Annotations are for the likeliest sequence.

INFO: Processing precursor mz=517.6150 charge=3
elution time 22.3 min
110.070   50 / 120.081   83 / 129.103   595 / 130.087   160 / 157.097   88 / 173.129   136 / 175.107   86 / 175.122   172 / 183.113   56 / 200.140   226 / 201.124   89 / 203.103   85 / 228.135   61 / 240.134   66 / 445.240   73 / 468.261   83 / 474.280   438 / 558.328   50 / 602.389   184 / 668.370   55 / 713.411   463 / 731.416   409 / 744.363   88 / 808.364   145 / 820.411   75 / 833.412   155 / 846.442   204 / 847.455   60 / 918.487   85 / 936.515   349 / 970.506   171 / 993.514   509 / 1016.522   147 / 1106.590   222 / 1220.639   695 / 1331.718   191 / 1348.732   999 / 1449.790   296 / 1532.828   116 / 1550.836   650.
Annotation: 175.122 y1 +R, 474.280 y4 +GNK, 731.416 y6 +EK, 846.442 y7 +D, 993.514 y8 +F, 1106.590 y9 +I, 1220.639 y10 +N, 1348.732 y11 +K, 1449.790 y12 +T, 203.103 b2 +TT, 445.240 b4 +KN, 558.328 b5 +I, 820.411 b7 +FD, 713.411 y6-H2O, 1331.718 y11-NH3, 157.097 b3-H2O^2, 175.107 a2, 1550.836 precursor, 200.140 internal-NI-CO, 228.135 internal-NI, 120.081 F immonium
Peptide candidates:
* TTKNIFDEKGNKR (99%)
Modified residues: none; Formula: C66H111N21O22; Bond coverage: 9 of 12; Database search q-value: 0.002; Organism: Homo sapiens; Observed mass: 1549.823 Da; Residues whose order the peaks leave open: E8-K9, G10-K12

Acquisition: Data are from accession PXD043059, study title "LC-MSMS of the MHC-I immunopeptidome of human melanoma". The sample is from Homo sapiens. Sample conditions: extract: MHC class I immunoprecipitated peptides. A protease was not used on the sample before the peptides were measured. Spectrometer: orbitrap.